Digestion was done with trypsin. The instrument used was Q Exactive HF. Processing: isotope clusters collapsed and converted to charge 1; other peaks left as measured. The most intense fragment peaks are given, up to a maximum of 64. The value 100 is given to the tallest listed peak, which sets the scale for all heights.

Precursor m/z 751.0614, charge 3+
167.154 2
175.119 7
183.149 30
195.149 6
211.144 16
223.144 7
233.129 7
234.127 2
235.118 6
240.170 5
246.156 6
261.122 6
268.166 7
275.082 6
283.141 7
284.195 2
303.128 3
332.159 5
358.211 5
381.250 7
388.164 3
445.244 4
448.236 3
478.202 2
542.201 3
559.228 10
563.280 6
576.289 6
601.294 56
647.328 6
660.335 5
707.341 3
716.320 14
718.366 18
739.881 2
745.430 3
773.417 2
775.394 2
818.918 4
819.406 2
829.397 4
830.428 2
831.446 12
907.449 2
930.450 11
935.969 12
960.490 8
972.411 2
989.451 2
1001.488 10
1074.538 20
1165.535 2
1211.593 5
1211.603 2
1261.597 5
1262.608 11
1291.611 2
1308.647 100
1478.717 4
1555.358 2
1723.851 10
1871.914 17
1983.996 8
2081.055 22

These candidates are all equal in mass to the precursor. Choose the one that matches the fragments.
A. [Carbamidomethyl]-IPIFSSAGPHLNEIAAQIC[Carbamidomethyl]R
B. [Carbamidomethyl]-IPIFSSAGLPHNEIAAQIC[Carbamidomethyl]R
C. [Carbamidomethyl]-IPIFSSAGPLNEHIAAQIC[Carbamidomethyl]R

B, that is, [Carbamidomethyl]-IPIFSSAGLPHNEIAAQIC[Carbamidomethyl]R.

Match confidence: 85%
Marked peaks: 175.12 [y1], 448.24 [y3], 576.29 [y4], 647.33 [y5], 718.37 [y6], 831.45 [y7], 960.49 [y8], 1074.54 [y9], 1211.59 [y10], 1308.65 [y11], 739.88 [y13^2], 775.39 [y14^2], 818.92 [y15^2], 1723.85 [y16], 935.97 [y17^2], 1984.00 [y18], 2081.06 [y19], 268.17 [b2], 381.25 [b3], 773.42 [b7], 830.43 [b8], 1291.61 [y11-NH3], 240.17 [a2], 183.15 [PI-CO internal], 211.14 [PI internal], 235.12 [PH internal], 303.13 [SSAG internal], 358.21 [PIF internal], 445.24 [PIFS internal], 478.20 [PHNE internal]